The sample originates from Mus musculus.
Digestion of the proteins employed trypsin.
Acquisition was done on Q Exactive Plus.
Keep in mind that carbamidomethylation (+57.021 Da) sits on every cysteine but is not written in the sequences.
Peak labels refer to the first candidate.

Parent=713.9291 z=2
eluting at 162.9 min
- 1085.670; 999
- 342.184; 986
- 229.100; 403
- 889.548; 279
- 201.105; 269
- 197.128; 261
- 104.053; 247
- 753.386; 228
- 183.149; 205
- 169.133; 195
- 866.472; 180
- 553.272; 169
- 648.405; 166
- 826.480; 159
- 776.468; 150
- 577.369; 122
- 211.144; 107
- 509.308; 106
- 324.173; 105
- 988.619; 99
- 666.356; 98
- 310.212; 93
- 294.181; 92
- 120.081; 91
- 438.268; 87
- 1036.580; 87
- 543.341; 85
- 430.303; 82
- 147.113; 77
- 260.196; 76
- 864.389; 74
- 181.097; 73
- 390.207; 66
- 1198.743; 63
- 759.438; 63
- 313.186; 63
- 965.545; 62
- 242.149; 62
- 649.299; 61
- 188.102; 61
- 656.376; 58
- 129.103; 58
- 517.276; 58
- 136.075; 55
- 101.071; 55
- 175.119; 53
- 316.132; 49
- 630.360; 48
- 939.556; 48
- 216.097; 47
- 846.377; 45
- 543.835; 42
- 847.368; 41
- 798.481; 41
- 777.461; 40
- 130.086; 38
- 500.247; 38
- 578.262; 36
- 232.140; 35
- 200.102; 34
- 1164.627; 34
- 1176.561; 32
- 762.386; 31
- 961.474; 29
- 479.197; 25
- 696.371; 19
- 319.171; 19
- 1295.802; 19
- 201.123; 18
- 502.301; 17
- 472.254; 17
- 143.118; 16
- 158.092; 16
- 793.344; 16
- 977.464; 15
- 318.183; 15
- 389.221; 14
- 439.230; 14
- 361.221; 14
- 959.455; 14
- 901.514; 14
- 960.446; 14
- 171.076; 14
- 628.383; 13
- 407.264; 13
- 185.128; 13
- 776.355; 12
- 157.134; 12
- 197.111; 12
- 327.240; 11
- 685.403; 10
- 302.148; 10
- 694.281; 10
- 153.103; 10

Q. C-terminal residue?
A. Lysine, written K.

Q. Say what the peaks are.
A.
147.113: y1
260.196: y2
430.303: y4
577.369: y5
648.405: y6
776.468: y7
889.548: y8
988.619: y9
1085.670: y10
543.341: y10(2+)
1198.743: y11
1295.802: y12
229.100: b2
342.184: b3
129.103: y1-H2O
130.086: y1-NH3
759.438: y7-NH3
324.173: b3-H2O
201.105: a2
169.133: internal-PV-CO
183.149: internal-PI-CO
197.128: internal-PV
200.102: internal-QA
211.144: internal-PI
242.149: internal-IQ
310.212: internal-IPV
313.186: internal-IQA
318.183: internal-FGI
407.264: internal-PIPV
438.268: internal-PVIQ
509.308: internal-PVIQA
656.376: internal-PVIQAF
101.071: immonium Q
104.053: immonium M
120.081: immonium F

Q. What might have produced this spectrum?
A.
* MPIPVIQAFGILK (confidence 99%)